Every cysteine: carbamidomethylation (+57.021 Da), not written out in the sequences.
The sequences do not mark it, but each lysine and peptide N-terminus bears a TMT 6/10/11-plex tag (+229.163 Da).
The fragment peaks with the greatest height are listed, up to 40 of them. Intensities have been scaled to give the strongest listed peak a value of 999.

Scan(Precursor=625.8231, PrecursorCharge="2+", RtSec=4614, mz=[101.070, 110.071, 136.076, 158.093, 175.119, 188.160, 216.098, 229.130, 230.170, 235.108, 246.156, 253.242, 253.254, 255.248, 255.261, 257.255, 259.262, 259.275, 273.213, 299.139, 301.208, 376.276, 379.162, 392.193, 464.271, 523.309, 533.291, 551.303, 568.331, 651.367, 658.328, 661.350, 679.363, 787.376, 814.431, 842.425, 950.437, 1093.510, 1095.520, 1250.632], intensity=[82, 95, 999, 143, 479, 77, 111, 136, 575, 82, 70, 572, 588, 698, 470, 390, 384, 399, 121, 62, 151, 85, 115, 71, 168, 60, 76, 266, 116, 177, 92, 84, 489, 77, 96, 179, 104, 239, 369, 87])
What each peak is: {"immonium Q": 101.070, "immonium Y": 136.076, "y1-NH3": 158.093, "y1": 175.119, "y2-NH3": 229.130, "tag ion": 230.170, "y2": 246.156, "a1": 273.213, "b1": 301.208, "internal-YSQ": 379.162, "y3-NH3": 392.193, "b2": 464.271, "a3": 523.309, "b3-H2O": 533.291, "b3": 551.303, "a4": 651.367, "b4-H2O": 661.350, "b4": 679.363, "y6": 787.376, "a5": 814.431, "b5": 842.425, "y7": 950.437, "precursor": 1250.632}
Leading candidate: AYSQYYAR
Probability correct: 99%
PTMs: only the fixed ones
Monoisotopic mass: 1249.6294 Da
Precursor mass error: +1.8 ppm
Backbone bonds with an ion: 7 of 7
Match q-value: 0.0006
From protein: Ferritin (MGAL_10B061171, A0A8B6GDF2)
Residues: 51-58
Stretches of unproven order: none

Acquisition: The biological material was derived from Mytilus galloprovincialis. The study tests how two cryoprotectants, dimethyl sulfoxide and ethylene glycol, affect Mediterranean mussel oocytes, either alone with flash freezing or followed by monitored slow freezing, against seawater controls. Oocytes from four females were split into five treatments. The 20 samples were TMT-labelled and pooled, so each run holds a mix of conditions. The enzyme used for digestion was trypsin. Source instrument: LTQ Orbitrap Elite.